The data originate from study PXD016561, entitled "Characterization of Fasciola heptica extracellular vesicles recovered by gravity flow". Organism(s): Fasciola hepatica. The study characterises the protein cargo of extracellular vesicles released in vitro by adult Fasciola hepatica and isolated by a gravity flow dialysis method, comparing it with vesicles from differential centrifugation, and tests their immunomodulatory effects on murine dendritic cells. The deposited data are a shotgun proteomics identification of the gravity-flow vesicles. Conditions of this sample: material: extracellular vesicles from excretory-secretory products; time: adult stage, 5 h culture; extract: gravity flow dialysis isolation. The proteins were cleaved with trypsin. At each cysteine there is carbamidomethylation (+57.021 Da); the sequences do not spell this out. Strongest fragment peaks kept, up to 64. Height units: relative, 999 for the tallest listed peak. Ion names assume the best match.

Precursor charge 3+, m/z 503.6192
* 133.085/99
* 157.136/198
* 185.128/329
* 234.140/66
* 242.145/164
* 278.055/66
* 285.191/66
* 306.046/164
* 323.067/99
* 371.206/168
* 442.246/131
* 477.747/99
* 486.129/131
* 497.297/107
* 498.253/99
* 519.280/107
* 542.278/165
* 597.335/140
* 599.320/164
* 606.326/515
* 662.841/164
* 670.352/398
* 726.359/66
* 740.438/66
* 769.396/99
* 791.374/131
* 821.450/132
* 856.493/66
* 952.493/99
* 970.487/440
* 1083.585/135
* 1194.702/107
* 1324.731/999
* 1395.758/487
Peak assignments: 371.206 [y_3]; 599.320 [y_5]; 670.352 [y_6]; 970.487 [y_9]; 1083.585 [y_10]; 606.326 [y_12^2+]; 1324.731 [y_13]; 442.246 [y_13^3+]; 1395.758 [y_14]; 185.128 [b_2]; 740.438 [b_8]; 952.493 [y_9-H2O]; 157.136 [a_2]
Assignment: IAIGALNSVAVEHSK, 0.99
PTMs: none
Molecular formula: C66H113N19O21
Calculated monoisotopic mass: 1507.8358 Da
Mass error: -0.0 ppm
Explained intensity: 64%
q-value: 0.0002
Protein's organism: Fasciola hepatica
Neutral mass: 1507.836 Da